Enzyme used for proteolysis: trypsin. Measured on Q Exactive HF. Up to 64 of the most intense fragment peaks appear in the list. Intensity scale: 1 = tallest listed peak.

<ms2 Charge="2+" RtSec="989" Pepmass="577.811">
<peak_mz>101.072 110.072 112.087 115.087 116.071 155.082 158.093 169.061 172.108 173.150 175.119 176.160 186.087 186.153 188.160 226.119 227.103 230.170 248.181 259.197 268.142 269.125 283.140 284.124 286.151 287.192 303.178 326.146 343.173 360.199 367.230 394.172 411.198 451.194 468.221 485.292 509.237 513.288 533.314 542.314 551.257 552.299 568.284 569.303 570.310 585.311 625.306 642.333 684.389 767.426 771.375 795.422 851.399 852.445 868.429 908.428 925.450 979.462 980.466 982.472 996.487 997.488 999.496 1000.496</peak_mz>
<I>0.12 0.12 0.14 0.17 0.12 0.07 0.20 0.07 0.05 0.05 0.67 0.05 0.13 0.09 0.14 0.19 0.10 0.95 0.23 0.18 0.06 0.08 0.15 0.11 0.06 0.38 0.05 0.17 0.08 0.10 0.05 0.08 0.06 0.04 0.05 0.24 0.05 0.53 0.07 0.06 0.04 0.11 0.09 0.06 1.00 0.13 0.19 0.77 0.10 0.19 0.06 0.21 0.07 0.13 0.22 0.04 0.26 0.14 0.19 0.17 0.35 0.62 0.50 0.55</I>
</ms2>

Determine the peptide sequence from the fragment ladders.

Given a precursor m/z of 577.811 and a charge of 2+, the neutral mass equals 1153.607 Da.

The y series is read from the C-terminus and starts from water plus a proton (19.018):
y1 175.119: +156.101 = R
y2 303.178: +128.059 = Q
y3 360.199: +57.021 = G
y5 585.311: +225.112 = possibly P + Q
y6 642.333: +57.022 = G
y7 771.375: +129.042 = E
y8 868.429: +97.054 = P
Beyond the last y ion, up to the whole peptide (MH+): 286.19 = G with the terminal +229.16

b series, read from the N-terminus, starting from a proton (1.007):
b1 287.192: +286.185 = G with the terminal +229.16
b3 513.288: +226.096 = possibly E + P
b4 570.310: +57.022 = G
b6 795.422: +225.112 = possibly P + Q
b7 852.445: +57.023 = G
Between the last b ion and the whole peptide (MH+ - H2O): 284.16 = possibly Q + R

From these steps alone: [+229.1629]-GPEG(225.112 Da)GQR.

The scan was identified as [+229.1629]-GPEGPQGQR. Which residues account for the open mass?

PQ weighs 225.111, for the gap of 225.112.
Calculated mass 1153.604 Da; observed 1153.607 Da.

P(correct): 99%
Matched peaks:
immonium Q: 101.072
immonium R-NH3: 112.087
internal GP: 155.082
y1-NH3: 158.093
y1: 175.119
internal QG: 186.087
internal PQ: 226.119
internal PE: 227.103
whole tag: 230.170
a1: 259.197
internal GPQ: 283.140
internal PEG: 284.124
y2-NH3: 286.151
b1: 287.192
y2: 303.178
y3-NH3: 343.173
y3: 360.199
internal PQGQ: 411.198
a3: 485.292
internal PEGPQ: 509.237
b3: 513.288
a4: 542.314
b4-H2O: 552.299
y5-NH3: 568.284
b4: 570.310
y5: 585.311
y6-NH3: 625.306
y6: 642.333
a6: 767.426
y7: 771.375
b6: 795.422
y8-NH3: 851.399
b7: 852.445
y8: 868.429